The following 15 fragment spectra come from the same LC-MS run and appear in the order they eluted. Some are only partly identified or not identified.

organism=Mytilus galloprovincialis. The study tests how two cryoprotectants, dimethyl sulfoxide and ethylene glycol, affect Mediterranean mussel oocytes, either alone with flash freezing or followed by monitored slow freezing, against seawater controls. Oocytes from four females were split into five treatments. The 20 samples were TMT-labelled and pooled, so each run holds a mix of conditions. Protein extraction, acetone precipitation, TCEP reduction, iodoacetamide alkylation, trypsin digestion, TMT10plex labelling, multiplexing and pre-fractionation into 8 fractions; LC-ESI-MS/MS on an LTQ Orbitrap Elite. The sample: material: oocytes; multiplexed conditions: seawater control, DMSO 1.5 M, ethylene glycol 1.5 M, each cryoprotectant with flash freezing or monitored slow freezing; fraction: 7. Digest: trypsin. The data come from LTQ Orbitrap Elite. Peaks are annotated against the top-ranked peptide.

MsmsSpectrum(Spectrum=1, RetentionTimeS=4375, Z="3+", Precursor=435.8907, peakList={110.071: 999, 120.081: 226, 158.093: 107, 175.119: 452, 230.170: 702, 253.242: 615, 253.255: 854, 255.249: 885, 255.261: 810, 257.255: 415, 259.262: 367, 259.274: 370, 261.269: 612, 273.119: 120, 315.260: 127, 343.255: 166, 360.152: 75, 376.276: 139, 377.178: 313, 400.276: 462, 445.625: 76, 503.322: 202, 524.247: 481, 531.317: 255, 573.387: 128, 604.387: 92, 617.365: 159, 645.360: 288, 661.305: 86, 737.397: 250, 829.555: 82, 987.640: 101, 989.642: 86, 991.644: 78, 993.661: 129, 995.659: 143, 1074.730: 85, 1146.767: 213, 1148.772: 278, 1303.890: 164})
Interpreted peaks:
- imm(H), 110.07
- cleaved tag, 230.17
- y4, 524.25
- b2, 400.28
- y1, 175.12
- y3, 377.18
- b4, 645.36
- b3, 531.32
- imm(F), 120.08
- a3, 503.32
- b1, 343.26
- a4, 617.37
- a1, 315.26
- y2-NH3, 273.12
- y1-NH3, 158.09
- y5, 661.31
- y3-NH3, 360.15
Likeliest peptide: [TMT6plex]-LGMNHFSDR
Posterior probability: 75%
Close rivals: none found

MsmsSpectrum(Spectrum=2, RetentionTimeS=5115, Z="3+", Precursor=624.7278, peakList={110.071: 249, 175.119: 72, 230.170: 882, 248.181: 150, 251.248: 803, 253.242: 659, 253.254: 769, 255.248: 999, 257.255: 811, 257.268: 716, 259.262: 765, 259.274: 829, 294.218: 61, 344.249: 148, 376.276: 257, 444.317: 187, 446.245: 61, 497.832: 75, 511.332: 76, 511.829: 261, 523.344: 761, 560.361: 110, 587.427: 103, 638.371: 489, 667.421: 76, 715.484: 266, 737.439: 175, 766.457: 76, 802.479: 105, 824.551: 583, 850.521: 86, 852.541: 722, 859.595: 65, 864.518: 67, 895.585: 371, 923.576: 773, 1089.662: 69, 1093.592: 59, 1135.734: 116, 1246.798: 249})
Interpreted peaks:
- cleaved tag, 230.17
- b4, 923.58
- y2, 523.34
- b3, 852.54
- a3, 824.55
- y3, 638.37
- a4, 895.59
- b2, 715.48
- b5²⁺, 511.83
- y1, 376.28
- imm(H), 110.07
- y4, 737.44
- b6, 1135.73
- b1, 587.43
- y5, 850.52
- b1²⁺, 294.22
Likeliest peptide: [TMT6plex]-K[TMT6plex]QHAVLVN[Deamidated]FK[TMT6plex]
Posterior probability: 99%
Close rivals: none found
Chemical formula: C79[13C]12H149N18[15N]3O20; Backbone bonds with an ion: 9 of 9; Order taken from the database: none

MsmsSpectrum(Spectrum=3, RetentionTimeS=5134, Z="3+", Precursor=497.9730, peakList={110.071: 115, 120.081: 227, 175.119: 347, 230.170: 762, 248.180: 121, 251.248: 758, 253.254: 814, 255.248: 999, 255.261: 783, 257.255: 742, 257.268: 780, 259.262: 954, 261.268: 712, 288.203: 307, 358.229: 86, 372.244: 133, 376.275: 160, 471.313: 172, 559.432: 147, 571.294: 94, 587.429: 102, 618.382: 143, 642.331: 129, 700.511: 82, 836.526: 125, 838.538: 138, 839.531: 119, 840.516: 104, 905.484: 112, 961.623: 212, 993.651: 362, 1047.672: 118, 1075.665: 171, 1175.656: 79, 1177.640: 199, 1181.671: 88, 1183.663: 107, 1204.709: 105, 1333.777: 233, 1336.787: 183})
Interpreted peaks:
- cleaved tag, 230.17
- y1, 175.12
- y2, 288.20
- imm(F), 120.08
- b4, 961.62
- b5, 1075.67
- a1, 559.43
- a5, 1047.67
- y7, 905.48
- b6, 1204.71
- b1, 587.43
- b2, 700.51
Likeliest peptide: [TMT6plex]-K[TMT6plex]LFNNEIR
Posterior probability: 85%
Close rivals: none found
Chemical formula: C62[13C]8H116N16[15N]2O17; Backbone bonds with an ion: 6 of 7; Order taken from the database: F3-N4

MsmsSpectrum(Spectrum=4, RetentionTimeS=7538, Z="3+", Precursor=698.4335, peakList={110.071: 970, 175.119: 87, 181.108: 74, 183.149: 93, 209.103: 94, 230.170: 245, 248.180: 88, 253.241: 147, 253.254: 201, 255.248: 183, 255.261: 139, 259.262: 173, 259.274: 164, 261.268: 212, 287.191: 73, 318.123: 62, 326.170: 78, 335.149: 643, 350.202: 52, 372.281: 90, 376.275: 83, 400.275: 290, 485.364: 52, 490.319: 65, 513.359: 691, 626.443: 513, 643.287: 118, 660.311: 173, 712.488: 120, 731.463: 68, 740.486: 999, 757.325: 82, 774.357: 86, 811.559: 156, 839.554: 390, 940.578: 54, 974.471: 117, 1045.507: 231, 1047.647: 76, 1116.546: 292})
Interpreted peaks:
- cleaved tag, 230.17
- y1, 376.28
- y4, 731.46
- y2, 490.32
- b4²⁺, 350.20
Likeliest peptide: [TMT6plex]-RTPN[Deamidated]GVILAPIQLNK[TMT6plex]
Posterior probability: 40%
Close rivals: none found

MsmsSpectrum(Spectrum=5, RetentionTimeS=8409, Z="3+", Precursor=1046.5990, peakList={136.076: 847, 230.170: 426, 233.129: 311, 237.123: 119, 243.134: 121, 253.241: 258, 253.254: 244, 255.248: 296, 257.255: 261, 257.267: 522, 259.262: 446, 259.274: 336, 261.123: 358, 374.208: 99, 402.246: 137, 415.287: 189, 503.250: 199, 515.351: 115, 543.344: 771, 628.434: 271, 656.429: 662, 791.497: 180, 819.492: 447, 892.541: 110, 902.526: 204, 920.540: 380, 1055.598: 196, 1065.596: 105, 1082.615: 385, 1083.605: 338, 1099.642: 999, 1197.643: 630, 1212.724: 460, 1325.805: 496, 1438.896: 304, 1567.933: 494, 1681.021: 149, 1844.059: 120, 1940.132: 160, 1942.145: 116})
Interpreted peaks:
- y7, 1099.64
- imm(Y), 136.08
- b3, 543.34
- b4, 656.43
- b8, 1197.64
- y9, 1325.81
- y11, 1567.93
- y8, 1212.72
- b5, 819.49
- cleaved tag, 230.17
- y7-NH3, 1082.62
- b6, 920.54
- int(PY), 261.12
- b7, 1083.61
- int(PY-CO), 233.13
- y10, 1438.90
- a4, 628.43
- b6-H2O, 902.53
- int(PYIE), 503.25
- b2, 415.29
- a5, 791.50
- y12, 1681.02
- y3, 402.25
- int(IE), 243.13
- a3, 515.35
- a6, 892.54
- b7-H2O, 1065.60
- int(PYI), 374.21
Likeliest peptide: K[TMT6plex]GQLYTYNPYIEIIIPNK[TMT6plex]ENIR
Posterior probability: 99%
Close rivals: none found
Chemical formula: C140[13C]8H235N33[15N]2O39; Backbone bonds with an ion: 14 of 21; Order taken from the database: K1-G2, P9-Y10, P16-E19, N20-R22

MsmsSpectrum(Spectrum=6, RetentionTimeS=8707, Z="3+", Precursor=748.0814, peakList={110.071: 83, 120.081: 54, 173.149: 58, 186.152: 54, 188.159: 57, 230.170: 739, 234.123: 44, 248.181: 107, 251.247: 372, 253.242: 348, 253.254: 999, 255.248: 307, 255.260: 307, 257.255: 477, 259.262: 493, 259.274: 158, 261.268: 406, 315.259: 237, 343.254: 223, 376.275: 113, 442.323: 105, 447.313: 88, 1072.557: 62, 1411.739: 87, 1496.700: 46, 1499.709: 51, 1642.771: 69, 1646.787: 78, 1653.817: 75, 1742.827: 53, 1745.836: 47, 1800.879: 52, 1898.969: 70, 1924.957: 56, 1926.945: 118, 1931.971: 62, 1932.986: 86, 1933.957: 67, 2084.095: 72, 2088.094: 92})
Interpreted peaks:
- cleaved tag, 230.17
- a1, 315.26
- b1, 343.25
- y1, 376.28
- b2, 442.32
- y2, 447.31
- y11, 1411.74
- imm(F), 120.08
Likeliest peptide: [TMT6plex]-IVFGGGAPEISC[Carbamidomethyl]SVAVAK[TMT6plex] plus a sodium ion in place of a proton (+21.982 Da), site not determined
Posterior probability: 40%
Close rivals: none found

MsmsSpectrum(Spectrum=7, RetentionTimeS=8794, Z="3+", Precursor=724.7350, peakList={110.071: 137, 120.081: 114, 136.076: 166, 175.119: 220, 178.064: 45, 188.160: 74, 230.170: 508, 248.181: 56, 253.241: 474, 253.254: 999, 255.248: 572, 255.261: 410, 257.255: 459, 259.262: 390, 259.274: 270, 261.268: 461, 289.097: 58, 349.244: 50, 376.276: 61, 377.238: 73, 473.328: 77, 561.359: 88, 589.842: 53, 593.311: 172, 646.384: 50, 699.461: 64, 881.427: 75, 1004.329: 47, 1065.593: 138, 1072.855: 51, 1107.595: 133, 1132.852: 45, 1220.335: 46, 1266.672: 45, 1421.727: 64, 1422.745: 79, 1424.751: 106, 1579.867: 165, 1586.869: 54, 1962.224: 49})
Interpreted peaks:
- cleaved tag, 230.17
- y1, 175.12
- b3, 593.31
- imm(Y), 136.08
- b5, 1065.59
- y9, 1107.60
- imm(F), 120.08
- y7, 881.43
- b1, 377.24
- b6²⁺, 589.84
- a1, 349.24
- b7²⁺, 646.38
Likeliest peptide: [TMT6plex]-FTN[Deamidated]K[TMT6plex]DIIC[Carbamidomethyl]QIAYAR
Posterior probability: 98%
Close rivals: none found
Chemical formula: C92[13C]8H160N22[15N]2O27S; Backbone bonds with an ion: 6 of 13; Order taken from the database: T2-N3, K4-D5, C8-A13

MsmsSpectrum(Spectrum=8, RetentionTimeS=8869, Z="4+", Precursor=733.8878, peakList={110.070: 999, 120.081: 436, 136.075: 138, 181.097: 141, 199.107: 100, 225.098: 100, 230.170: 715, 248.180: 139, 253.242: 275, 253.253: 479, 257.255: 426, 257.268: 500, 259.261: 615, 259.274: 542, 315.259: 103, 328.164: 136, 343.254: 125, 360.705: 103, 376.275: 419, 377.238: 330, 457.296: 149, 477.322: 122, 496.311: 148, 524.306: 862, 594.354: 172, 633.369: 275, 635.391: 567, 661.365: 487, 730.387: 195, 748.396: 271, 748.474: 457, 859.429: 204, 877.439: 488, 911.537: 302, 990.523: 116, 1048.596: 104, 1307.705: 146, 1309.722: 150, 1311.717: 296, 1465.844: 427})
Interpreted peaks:
- imm(H), 110.07
- b2, 524.31
- cleaved tag, 230.17
- y4, 635.39
- b5, 877.44
- b3, 661.37
- y5, 748.47
- imm(F), 120.08
- y1, 376.28
- b1, 377.24
- y6, 911.54
- a3, 633.37
- b4, 748.40
- b5-H2O, 859.43
- b4-H2O, 730.39
- a2, 496.31
- int(PT-H2O), 181.10
- imm(Y), 136.08
- y2, 477.32
- b6, 990.52
- y7, 1048.60
- int(HS), 225.10
- int(PT), 199.11
Likeliest peptide: [TMT6plex]-FFHSEISPTFFVESHYIGTTK[TMT6plex]
Posterior probability: 99%
Close rivals: none found
Chemical formula: C134[13C]8H204N28[15N]2O37; Backbone bonds with an ion: 12 of 20; Order taken from the database: S7-S14, G18-T19

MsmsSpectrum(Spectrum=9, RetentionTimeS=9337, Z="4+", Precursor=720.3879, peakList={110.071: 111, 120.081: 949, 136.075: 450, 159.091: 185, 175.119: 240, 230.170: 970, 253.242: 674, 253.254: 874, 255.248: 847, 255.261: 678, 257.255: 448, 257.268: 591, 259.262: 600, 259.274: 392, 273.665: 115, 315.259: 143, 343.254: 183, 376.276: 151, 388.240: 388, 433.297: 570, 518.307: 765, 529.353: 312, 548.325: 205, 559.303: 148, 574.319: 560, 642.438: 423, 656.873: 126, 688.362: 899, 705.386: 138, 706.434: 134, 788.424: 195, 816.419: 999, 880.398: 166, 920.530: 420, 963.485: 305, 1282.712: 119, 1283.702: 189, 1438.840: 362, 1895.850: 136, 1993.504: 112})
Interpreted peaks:
- b5, 816.42
- cleaved tag, 230.17
- imm(F), 120.08
- b4, 688.36
- y2, 433.30
- b3, 574.32
- imm(Y), 136.08
- b2, 388.24
- b6, 963.49
- y3, 548.33
- a5, 788.42
- imm(W), 159.09
- y1, 376.28
Likeliest peptide: [TMT6plex]-GTWNQFLSGAYLQYDK[TMT6plex]N[Deamidated]GK[TMT6plex]
Posterior probability: 90%
Close rivals: none found
Chemical formula: C124[13C]12H203N28[15N]3O37; Backbone bonds with an ion: 8 of 18; Order taken from the database: G1-T2, L7-K16

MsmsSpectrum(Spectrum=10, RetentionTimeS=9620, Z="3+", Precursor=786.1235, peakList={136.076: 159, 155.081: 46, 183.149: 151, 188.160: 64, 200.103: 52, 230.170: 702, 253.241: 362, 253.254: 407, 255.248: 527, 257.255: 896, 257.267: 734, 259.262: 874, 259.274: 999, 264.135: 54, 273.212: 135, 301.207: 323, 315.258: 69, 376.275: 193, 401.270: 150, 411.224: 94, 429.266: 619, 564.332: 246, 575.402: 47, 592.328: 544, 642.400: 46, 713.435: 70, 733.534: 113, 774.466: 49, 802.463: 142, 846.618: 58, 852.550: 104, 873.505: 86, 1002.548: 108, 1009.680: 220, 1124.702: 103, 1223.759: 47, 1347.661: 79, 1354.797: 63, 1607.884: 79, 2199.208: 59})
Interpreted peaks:
- cleaved tag, 230.17
- b2, 429.27
- b3, 592.33
- b1, 301.21
- a3, 564.33
- y4, 1009.68
- y1, 376.28
- imm(Y), 136.08
- a2, 401.27
- b5, 802.46
- a1, 273.21
- y2, 733.53
- b7, 1002.55
- y5, 1124.70
- int(PIAE), 411.22
- b6, 873.51
- y3, 846.62
- a5, 774.47
- y6, 1223.76
Likeliest peptide: [TMT6plex]-AQYPIAEMVDYLK[TMT6plex]K[TMT6plex]
Posterior probability: 75%
Close rivals: none found

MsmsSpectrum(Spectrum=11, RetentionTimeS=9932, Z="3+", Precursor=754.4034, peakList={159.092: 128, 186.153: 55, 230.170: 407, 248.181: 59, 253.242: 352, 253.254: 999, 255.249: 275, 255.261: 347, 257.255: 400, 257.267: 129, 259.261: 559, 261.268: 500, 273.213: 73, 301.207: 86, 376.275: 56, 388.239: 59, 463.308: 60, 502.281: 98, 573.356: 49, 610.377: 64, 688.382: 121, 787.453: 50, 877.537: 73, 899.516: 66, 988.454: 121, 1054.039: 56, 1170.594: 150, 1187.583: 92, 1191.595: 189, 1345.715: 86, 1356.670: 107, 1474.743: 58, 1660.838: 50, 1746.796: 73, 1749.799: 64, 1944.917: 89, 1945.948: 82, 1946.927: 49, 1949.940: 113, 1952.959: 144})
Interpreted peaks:
- cleaved tag, 230.17
- imm(W), 159.09
- b5, 688.38
- b3, 502.28
- b1, 301.21
- a1, 273.21
- y6, 877.54
- y3, 610.38
- y2, 463.31
- b2, 388.24
- y10, 1474.74
- y1, 376.28
- y12, 1660.84
- b6, 787.45
Likeliest peptide: [TMT6plex]-ASNVSVEPYWPGLFSK[TMT6plex] and a sodium ion in place of a proton (+21.982 Da), position not fixed by the fragments
Posterior probability: 40%
Close rivals: none found

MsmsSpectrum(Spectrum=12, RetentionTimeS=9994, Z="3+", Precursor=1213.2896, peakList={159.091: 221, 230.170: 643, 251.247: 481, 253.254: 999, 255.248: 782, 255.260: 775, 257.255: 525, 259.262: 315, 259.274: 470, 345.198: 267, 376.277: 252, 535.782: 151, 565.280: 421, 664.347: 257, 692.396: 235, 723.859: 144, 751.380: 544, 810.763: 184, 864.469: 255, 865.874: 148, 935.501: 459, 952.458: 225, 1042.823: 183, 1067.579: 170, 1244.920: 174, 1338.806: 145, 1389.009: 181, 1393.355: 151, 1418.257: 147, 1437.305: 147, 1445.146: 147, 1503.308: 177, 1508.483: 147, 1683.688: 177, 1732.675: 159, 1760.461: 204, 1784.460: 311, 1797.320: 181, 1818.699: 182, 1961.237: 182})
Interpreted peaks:
- cleaved tag, 230.17
- b5, 751.38
- b7, 935.50
- b3, 565.28
- b1, 345.20
- b4, 664.35
- b6, 864.47
- y1, 376.28
- y4, 692.40
- imm(W), 159.09
Likeliest peptide: [TMT6plex]-DGYVSIAWPNVRPSWN[Deamidated]GQAYVQNINMAK[TMT6plex]
Posterior probability: 65%
Close rivals: [TMT6plex]-DGYVSIAWPNVRPSWNGQAYVQN[Deamidated]INMAK[TMT6plex] 10%; [TMT6plex]-DGYVSIAWPN[Deamidated]VRPSWNGQAYVQNINMAK[TMT6plex] 5%

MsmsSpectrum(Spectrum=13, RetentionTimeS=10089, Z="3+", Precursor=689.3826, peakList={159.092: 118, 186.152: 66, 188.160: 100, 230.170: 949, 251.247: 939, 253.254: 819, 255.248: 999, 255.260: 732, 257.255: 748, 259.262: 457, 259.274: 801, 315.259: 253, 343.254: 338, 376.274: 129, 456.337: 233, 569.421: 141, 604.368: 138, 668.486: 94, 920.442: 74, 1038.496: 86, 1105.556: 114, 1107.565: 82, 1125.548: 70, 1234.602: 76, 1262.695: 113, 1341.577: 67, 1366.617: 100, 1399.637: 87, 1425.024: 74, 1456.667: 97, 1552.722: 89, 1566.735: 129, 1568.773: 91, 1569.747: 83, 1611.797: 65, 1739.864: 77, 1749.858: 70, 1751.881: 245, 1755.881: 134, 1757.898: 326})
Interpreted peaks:
- cleaved tag, 230.17
- b1, 343.25
- a1, 315.26
- b2, 456.34
- b3, 569.42
- y3, 604.37
- y1, 376.27
- imm(W), 159.09
- b9, 1262.70
- b4, 668.49
- y8, 1125.55
Likeliest peptide: [TMT6plex]-IILVSWSPDEAPMK[TMT6plex] + a sodium ion in place of a proton (+21.982 Da) (site open)
Posterior probability: 90%
Close rivals: none found

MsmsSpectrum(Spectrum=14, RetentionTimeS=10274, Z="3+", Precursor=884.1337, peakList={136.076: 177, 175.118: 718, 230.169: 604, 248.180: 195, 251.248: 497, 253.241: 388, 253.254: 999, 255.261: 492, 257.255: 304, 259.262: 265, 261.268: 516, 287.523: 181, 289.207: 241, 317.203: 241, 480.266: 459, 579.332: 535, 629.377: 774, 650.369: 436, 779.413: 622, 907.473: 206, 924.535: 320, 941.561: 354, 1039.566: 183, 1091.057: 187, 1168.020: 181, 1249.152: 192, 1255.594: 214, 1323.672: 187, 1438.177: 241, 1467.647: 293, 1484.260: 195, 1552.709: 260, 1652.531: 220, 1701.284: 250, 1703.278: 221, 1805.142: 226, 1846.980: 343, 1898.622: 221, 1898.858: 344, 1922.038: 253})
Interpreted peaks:
- y5, 629.38
- y1, 175.12
- b5, 779.41
- cleaved tag, 230.17
- b3, 579.33
- b2, 480.27
- b4, 650.37
- y8, 941.56
- y8-NH3, 924.54
- a1, 289.21
- b1, 317.20
- b6, 907.47
- y9-NH3, 1039.57
- imm(Y), 136.08
Likeliest peptide: [TMT6plex]-SYVAEQMSELLNN[Deamidated]GVRPPFIR
Posterior probability: 90%
Close rivals: none found
Chemical formula: C115[13C]4H189N30[15N]O35S; Backbone bonds with an ion: 9 of 20; Order taken from the database: M7-N13, G14-R16, P17-I20

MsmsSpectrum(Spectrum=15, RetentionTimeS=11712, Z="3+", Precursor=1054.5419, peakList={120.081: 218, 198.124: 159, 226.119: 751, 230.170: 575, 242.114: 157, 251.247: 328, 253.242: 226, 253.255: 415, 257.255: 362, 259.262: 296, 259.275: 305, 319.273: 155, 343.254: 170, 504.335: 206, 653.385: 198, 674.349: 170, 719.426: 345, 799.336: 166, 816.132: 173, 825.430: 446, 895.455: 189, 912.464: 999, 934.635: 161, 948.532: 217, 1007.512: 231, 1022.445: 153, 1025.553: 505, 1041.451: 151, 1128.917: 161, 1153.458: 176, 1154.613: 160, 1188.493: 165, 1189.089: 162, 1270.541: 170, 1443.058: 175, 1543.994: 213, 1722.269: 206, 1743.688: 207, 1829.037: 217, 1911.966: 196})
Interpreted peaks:
- b6, 912.46
- cleaved tag, 230.17
- b7, 1025.55
- b5, 825.43
- y4, 719.43
- imm(F), 120.08
- y6, 948.53
- y2, 504.34
- b3, 653.39
- y15, 1911.97
- b1, 343.25
- int(PSG), 242.11
Likeliest peptide: [TMT6plex]-IYFGN[Deamidated]SIPQMFMDPSGVVQTSQQK[TMT6plex]
Posterior probability: 85%
Close rivals: none found
Chemical formula: C136[13C]8H223N31[15N]2O42S2; Backbone bonds with an ion: 9 of 23; Order taken from the database: Y2-F3, G4-N5, P8-Q9, M10-V18, Q19-T20, S21-Q22, Q23-K24